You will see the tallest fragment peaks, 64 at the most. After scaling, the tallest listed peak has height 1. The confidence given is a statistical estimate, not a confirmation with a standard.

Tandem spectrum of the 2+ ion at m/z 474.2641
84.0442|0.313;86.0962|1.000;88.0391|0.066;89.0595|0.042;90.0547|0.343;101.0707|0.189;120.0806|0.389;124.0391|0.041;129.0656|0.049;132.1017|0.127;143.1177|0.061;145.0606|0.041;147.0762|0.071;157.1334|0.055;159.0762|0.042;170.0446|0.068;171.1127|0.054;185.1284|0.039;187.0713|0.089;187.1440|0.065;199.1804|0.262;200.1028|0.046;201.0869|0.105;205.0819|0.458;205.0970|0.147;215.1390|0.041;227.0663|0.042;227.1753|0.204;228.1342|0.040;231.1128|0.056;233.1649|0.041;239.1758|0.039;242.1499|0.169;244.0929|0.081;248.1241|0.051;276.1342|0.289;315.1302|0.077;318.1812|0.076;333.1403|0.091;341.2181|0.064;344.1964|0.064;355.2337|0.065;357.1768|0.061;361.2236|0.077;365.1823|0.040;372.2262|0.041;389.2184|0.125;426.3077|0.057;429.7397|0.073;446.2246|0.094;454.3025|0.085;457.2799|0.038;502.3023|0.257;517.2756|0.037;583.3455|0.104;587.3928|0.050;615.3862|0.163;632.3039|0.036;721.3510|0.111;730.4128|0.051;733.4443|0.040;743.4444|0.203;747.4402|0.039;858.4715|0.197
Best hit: LLFGALQDA
ID confidence: likely
Close rivals: LLQFLDQA, long shot
Different peptides fit this precursor.
Measured neutral mass: 946.514 Da
What each peak is (top candidate):
m/z 90.05: y(1)
m/z 205.08: y(2)
m/z 333.14: y(3)
m/z 446.22: y(4)
m/z 721.35: y(7)
m/z 227.18: b(2)
m/z 502.30: b(5)
m/z 615.39: b(6)
m/z 743.44: b(7)
m/z 858.47: b(8)
m/z 187.07: y(2)-H2O
m/z 315.13: y(3)-H2O
m/z 199.18: a(2)
m/z 587.39: a(6)
m/z 129.07: int(GA)
m/z 157.13: int(AL-CO)
m/z 185.13: int(AL)
m/z 205.10: int(FG)
m/z 242.15: int(LQ)
m/z 244.09: int(QD)
m/z 276.13: int(FGA)
m/z 318.18: int(LFG)
m/z 357.18: int(LQD)
m/z 389.22: int(LFGA)
m/z 84.04: Q-NH3 immonium
m/z 86.10: L/I immonium
m/z 88.04: D immonium
m/z 101.07: Q immonium
m/z 120.08: F immonium

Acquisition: Sample organism: Homo sapiens. A protease was not used on the sample before the peptides were measured. Spectra were recorded on Orbitrap Fusion using HCD fragmentation.